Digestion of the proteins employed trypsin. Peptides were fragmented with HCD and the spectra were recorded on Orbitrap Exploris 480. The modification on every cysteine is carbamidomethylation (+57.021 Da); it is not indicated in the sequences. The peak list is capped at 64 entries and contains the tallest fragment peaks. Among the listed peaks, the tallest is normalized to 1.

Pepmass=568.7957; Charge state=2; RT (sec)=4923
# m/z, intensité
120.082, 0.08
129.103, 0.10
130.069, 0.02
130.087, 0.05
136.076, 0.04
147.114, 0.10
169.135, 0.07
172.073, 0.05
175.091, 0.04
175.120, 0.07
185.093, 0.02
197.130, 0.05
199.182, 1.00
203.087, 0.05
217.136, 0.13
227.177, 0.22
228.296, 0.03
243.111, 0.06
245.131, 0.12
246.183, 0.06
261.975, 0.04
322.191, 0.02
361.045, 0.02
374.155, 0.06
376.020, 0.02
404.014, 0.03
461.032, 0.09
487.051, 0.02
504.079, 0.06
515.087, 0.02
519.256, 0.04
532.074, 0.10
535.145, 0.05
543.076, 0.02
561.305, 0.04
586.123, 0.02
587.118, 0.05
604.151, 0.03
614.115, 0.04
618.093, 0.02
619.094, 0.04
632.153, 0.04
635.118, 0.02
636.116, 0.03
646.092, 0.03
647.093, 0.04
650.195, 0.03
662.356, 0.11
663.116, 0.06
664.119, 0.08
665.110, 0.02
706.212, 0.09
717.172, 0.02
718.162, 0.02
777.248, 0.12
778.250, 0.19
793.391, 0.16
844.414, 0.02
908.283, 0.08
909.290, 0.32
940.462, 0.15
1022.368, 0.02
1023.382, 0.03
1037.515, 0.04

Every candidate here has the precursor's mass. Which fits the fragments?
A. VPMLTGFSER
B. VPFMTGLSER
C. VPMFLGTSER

Candidate B: VPFMTGLSER. Number of matched b and y ions: 5 for A, 8 for B and 6 for C.

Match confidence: 0.99
Assignments: {"y1": 175.120, "y5": 561.305, "y6": 662.356, "y7": 793.391, "y8": 940.462, "y9": 1037.515, "y9(2+)": 519.256, "b2": 197.130, "a2": 169.135, "immonium F": 120.082}